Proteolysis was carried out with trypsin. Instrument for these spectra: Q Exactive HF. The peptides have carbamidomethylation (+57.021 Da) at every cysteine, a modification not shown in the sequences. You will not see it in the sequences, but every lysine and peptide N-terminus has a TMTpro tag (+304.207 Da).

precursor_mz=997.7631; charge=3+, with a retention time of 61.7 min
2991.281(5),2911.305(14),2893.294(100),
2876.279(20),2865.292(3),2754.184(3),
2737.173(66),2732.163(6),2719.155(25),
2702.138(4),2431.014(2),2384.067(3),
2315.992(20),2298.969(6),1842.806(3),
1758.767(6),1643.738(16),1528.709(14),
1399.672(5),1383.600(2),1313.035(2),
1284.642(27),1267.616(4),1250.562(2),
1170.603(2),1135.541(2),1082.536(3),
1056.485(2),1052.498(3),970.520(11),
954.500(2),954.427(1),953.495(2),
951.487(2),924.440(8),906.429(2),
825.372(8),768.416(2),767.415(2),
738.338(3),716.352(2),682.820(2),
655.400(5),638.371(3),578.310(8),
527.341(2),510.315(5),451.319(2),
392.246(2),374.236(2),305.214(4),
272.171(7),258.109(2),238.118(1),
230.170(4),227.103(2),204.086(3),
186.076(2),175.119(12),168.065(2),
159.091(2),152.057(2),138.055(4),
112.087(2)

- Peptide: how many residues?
  The peptide has 22 residues.

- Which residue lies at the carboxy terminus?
  It is arginine (R).

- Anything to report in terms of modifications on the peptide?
  Yes - phosphorylation on T8.

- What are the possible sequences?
  SADCSVQT[Phospho]DDEDNAEWEQPVRR - 0.99

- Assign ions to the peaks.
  {"1284.64": "y10", "2315.99": "y19-H3PO4", "1643.74": "y13", "1528.71": "y12", "175.12": "y1", "970.52": "y7", "578.31": "b3", "924.44": "b6", "825.37": "b5", "1758.77": "y14", "510.32": "y4-NH3", "1399.67": "y11", "655.40": "y5", "2991.28": "parent", "1267.62": "y10-NH3", "305.21": "tag ion", "1052.50": "b7", "1082.54": "y8-NH3", "738.34": "b4", "638.37": "y5-NH3", "392.25": "b1", "1135.54": "b8-H3PO4", "112.09": "imm. R-NH3", "2431.01": "y20-H3PO4", "1250.56": "b9-H3PO4", "258.11": "internal EQ", "1170.60": "y9", "527.34": "y4", "953.50": "y7-NH3", "906.43": "b6-H2O", "767.42": "y6-NH3", "159.09": "imm. W"}